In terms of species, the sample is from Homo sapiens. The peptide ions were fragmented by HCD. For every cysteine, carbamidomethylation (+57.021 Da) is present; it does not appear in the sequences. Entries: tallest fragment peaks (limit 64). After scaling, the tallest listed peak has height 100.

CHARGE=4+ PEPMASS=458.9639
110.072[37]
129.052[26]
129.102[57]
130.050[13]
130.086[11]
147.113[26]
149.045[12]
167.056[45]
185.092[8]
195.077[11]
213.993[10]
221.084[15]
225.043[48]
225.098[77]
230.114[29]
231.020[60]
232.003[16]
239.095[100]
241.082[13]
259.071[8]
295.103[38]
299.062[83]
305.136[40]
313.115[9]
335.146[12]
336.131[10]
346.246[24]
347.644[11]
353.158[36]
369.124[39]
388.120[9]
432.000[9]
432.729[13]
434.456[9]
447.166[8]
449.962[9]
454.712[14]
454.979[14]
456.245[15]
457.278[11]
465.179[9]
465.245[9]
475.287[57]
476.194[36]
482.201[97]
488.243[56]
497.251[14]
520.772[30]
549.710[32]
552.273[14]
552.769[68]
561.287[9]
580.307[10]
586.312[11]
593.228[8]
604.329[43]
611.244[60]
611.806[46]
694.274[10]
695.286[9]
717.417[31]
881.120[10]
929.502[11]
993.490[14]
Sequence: HSQEETQEM[Oxidation]LEEAKK, 0.99
PTMs: oxidation on M9
Monoisotopic mass: 1831.8258 Da
Precursor error: +0.4 ppm
Protein: Prefoldin subunit 4 (PFDN4, Q9NQP4)
Precursor neutral mass: 1831.826 Da
Order taken from the database: H1-S2, T6-Q7, A13-K14
Marked peaks:
110.072[37] imm(H)
129.052[26] n/a
129.102[57] y1-H2O
130.050[13] n/a
130.086[11] y1-NH3
147.113[26] y1
149.045[12] n/a
167.056[45] n/a
185.092[8] n/a
195.077[11] n/a
213.993[10] n/a
221.084[15] n/a
225.043[48] n/a
225.098[77] b2
230.114[29] int. TQ
231.020[60] n/a
232.003[16] n/a
239.095[100] n/a
241.082[13] n/a
259.071[8] n/a
295.103[38] n/a
299.062[83] n/a
305.136[40] n/a
313.115[9] n/a
335.146[12] b3-H2O
336.131[10] b3-NH3
346.246[24] y3
347.644[11] b6-H2O++
353.158[36] b3
369.124[39] n/a
388.120[9] n/a
432.000[9] n/a
432.729[13] y7++
434.456[9] n/a
447.166[8] n/a
449.962[9] n/a
454.712[14] precursor-NH3++++
454.979[14] n/a
456.245[15] n/a
457.278[11] y4-H2O
465.179[9] b4-NH3
465.245[9] n/a
475.287[57] y4
476.194[36] b8-H2O++
482.201[97] b4
488.243[56] y8-H2O++
497.251[14] y8++
520.772[30] n/a
549.710[32] b9-H2O++
552.273[14] y9-H2O++
552.769[68] y9-NH3++
561.287[9] n/a
580.307[10] n/a
586.312[11] n/a
593.228[8] b5-H2O
604.329[43] y5
611.244[60] b5
611.806[46] y10++
694.274[10] b6-H2O
695.286[9] n/a
717.417[31] y6
881.120[10] n/a
929.502[11] y8-CH4SO
993.490[14] y8